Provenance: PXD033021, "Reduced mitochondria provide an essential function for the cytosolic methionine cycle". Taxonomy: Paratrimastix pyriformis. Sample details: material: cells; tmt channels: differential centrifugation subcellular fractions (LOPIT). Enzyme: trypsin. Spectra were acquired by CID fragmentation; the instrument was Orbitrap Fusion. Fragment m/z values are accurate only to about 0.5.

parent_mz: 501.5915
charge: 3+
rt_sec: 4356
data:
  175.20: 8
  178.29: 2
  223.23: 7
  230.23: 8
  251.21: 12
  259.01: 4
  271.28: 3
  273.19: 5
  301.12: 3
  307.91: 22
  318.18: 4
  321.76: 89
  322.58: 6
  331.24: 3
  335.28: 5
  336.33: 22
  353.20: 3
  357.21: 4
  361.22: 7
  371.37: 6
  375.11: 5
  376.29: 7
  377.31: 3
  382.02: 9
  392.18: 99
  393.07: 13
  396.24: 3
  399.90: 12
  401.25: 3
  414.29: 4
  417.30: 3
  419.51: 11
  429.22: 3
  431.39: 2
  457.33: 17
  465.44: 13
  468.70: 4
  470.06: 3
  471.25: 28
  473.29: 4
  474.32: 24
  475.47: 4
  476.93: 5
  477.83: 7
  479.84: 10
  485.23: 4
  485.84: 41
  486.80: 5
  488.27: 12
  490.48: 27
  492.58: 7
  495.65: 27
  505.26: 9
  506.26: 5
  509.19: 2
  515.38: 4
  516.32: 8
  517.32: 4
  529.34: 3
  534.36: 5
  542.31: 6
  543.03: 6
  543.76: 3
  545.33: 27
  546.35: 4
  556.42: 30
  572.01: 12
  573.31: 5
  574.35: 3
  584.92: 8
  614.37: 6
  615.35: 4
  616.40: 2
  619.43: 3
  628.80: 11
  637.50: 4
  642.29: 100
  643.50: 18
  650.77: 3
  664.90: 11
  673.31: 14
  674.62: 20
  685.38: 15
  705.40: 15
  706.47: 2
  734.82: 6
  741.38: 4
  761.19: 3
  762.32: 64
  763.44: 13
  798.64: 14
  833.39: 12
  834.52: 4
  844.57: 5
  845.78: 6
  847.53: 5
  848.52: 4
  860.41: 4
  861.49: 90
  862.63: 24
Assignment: (+229.16)-MLAC(+57.02)GVHLGC(+57.02)R 99%
Chemical formula: C59[13C]4H108N19[15N]O16S3; Calculated mass: 1501.7519 Da; Error: +0.5 ppm; Cleavages seen: 10 of 10; Taxon: Paratrimastix pyriformis
Peak labels:
m/z 175.20: y1
m/z 392.18: y3
m/z 505.26: y4
m/z 642.29: y5
m/z 321.76: y5 2+
m/z 741.38: y6
m/z 399.90: y7 2+
m/z 479.84: y8 2+
m/z 572.01: y10 2+
m/z 361.22: b1
m/z 474.32: b2
m/z 545.33: b3
m/z 705.40: b4
m/z 762.32: b5
m/z 861.49: b6
m/z 556.42: b8 2+
m/z 584.92: b9 2+
m/z 664.90: b10 2+
m/z 488.27: y4-NH3
m/z 495.65: precursor-H2O 3+
m/z 393.07: y3 13C
m/z 475.47: b2 13C
m/z 546.35: b3 13C
m/z 706.47: b4 13C
m/z 763.44: b5 13C
m/z 862.63: b6 13C